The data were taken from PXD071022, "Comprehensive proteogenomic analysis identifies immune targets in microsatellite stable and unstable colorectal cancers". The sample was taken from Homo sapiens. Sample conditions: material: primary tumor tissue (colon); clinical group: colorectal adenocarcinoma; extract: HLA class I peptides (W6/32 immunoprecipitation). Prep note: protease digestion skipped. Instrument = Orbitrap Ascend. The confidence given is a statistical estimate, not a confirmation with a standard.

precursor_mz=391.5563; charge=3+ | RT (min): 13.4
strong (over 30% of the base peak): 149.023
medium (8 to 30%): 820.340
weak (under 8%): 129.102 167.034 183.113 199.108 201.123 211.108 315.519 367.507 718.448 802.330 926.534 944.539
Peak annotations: 718.448 y6, 944.539 y8, 315.519 y8+++, 129.102 y1-H2O, 926.534 y8-H2O, 211.108 b2-H2O, 201.123 a2
Sequences that fit:
1. EVPETKDVKK (60%)
Measured neutral mass: 1171.647 Da